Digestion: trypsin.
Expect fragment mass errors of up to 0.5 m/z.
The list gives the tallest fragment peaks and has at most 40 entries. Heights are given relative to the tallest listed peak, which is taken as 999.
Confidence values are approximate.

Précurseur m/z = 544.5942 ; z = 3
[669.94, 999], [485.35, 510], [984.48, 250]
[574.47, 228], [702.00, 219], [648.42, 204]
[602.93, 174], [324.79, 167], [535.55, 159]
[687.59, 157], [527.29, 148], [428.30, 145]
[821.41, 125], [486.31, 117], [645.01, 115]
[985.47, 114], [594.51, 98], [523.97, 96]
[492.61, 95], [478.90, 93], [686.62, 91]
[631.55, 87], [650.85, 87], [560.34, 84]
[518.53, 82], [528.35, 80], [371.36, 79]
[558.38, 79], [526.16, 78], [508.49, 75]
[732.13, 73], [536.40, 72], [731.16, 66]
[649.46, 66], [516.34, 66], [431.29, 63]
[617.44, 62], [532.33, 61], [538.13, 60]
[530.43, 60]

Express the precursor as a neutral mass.
(m/z − 1.00728) × 3 = 1630.761 Da.

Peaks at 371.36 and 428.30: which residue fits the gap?
Observed 56.94, residue mass 57.02, matched to glycine (G).

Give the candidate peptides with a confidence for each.
VAMEWFGYYGGPVR
Estimated confidence: high, 99%

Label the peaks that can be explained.
- 371.36: y3
- 428.30: y4
- 485.35: y5
- 648.42: y6
- 324.79: y6^2
- 508.49: y9^2
- 431.29: b4
- 617.44: b5
- 821.41: b7
- 984.48: b8
- 492.61: b8^2
- 574.47: b9^2
- 602.93: b10^2
- 631.55: b11^2
- 486.31: y5 iso1
- 649.46: y6 iso1
- 985.47: b8 iso1

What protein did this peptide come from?
4-hydroxy-2-oxoglutarate aldolase, mitochondrial (A0A8W8J396), residues 301 to 314 (other genes whose proteins hold it: 1).

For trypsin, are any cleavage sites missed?
None.

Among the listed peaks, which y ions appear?
y3, y4, y5, y6 and y9.

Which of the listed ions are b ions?
b4, b5, b7, b8, b9, b10 and b11.